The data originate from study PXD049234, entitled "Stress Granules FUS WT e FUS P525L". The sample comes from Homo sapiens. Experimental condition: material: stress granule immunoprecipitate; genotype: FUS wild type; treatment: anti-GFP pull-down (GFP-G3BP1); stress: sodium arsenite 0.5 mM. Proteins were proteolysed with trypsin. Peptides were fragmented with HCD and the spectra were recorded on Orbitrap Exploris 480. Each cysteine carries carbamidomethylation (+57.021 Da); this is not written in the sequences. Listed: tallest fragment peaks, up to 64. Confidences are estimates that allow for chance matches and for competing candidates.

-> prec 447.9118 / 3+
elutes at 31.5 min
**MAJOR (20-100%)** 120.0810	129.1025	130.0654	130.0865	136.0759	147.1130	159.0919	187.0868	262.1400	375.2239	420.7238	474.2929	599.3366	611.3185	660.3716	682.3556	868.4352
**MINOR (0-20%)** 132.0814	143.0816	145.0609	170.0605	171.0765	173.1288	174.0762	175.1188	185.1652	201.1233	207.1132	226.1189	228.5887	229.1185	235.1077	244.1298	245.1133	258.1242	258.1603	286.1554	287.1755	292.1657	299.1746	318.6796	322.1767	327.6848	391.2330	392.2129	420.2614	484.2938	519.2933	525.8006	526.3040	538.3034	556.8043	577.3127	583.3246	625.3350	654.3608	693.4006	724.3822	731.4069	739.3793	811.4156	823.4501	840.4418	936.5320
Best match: KVM[Oxidation]HLQDVEVK
How sure: highly likely, 90%
Chemical formula: C58H100N16O18S
Calculated mass: 1340.7122 Da
Error: +1.0 ppm
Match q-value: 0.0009
Protein match: E3 ubiquitin-protein ligase TRIM4 (TRIM4, Q9C037)
Position in protein: 173-183
Species: Homo sapiens
Stretches of unproven order: K1-D7, E9-V10
Annotated peaks: 147.1130 [y(1)]; 375.2239 [y(3)]; 474.2929 [y(4)]; 868.4352 [b(7)]; 129.1025 [y(1)-H2O]; 130.0865 [y(1)-NH3]; 286.1554 [y(5)-H2O(2+)]; 840.4418 [a(7)]